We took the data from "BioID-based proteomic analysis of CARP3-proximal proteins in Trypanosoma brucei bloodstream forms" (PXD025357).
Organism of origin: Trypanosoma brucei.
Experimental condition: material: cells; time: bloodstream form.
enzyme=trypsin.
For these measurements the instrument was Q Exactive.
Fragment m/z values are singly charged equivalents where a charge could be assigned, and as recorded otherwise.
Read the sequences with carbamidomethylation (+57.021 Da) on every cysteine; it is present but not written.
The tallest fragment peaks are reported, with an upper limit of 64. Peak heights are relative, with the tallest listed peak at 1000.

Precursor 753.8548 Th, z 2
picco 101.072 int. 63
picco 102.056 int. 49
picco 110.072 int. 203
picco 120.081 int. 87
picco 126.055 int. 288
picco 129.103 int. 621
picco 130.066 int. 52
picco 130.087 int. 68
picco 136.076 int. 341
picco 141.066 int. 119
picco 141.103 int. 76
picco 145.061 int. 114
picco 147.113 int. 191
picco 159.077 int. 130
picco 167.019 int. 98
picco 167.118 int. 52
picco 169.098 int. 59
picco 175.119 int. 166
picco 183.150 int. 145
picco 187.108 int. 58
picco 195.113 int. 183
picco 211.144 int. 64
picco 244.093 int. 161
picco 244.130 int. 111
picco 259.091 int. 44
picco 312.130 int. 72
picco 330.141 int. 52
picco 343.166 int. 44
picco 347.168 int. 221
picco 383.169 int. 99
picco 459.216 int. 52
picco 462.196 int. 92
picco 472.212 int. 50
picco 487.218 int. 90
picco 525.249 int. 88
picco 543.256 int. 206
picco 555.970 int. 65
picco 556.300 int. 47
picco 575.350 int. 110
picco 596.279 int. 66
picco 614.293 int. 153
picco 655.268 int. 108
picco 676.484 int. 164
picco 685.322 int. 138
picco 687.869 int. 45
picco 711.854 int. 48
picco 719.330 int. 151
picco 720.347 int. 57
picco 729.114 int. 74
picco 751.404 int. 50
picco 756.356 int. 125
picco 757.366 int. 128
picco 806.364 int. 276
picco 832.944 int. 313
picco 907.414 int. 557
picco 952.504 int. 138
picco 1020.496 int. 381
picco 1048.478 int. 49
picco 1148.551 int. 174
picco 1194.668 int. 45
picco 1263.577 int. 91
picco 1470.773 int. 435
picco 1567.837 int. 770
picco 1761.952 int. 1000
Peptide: SGVDGALTSGTVDGRD (prob. 0.99)
Precursor error: -0.5 ppm; Matched intensity: 26%; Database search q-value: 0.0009
Marked peaks: 907.41 is y9+; 1020.50 is y10+; 806.36 is y8+; 347.17 is y3+; 543.26 is y5-H2O+; 1148.55 is y12+; 244.09 is int(DGA); 719.33 is y7+; 145.06 is b2+; 244.13 is b3+; 462.20 is y4+; 1263.58 is y13+; 487.22 is b6+; 330.14 is y3-NH3+